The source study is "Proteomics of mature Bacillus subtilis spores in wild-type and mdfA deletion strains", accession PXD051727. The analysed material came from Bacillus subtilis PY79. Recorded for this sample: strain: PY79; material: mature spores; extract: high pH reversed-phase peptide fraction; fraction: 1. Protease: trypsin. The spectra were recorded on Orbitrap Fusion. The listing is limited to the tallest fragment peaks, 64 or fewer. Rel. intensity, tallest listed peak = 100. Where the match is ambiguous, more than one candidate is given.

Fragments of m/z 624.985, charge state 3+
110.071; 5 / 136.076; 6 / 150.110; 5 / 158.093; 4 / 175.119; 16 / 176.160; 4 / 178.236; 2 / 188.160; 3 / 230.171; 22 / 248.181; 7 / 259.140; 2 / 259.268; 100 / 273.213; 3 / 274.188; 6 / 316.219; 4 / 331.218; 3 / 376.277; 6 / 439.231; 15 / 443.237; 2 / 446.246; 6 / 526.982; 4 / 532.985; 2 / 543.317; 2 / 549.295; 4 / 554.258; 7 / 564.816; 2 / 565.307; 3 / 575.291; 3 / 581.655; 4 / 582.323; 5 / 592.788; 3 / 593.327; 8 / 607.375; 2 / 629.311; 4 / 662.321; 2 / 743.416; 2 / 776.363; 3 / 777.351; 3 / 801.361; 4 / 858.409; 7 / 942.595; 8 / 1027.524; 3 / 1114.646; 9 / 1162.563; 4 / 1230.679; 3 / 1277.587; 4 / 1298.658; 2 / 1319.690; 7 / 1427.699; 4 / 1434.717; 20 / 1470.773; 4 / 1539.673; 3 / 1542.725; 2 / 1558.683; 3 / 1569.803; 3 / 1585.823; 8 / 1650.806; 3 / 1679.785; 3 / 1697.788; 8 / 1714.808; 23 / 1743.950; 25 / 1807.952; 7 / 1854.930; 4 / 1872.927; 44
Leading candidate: [TMT6plex]-TDESNAK[TMT6plex]DDYTR
Estimated confidence: 99%
Modified residues: a TMT 6/10/11-plex tag on the N-terminus and a TMT 6/10/11-plex tag on K7 | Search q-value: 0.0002 | From protein: tRNA(Ile)-lysidine synthase (tilS, P37563) | Position in protein: 186-197 | Taxon: Bacillus subtilis | Measured neutral mass: 1871.933 Da | Stretches of unproven order: A6-D8, Y10-T11
Peak annotations:
136.076: Imm-Y
158.093: y1-NH3+
175.119: y1+
230.171: intact tag
259.140: y2-NH3+
331.218: b1+
439.231: y3+
446.246: b2+
549.295: y7++
554.258: y4+
575.291: b3+
662.321: b4+
776.363: b5+
1298.658: y9+
1319.690: b8+
1427.699: y10+
1434.717: b9+
1542.725: y11+
1872.927: precursor+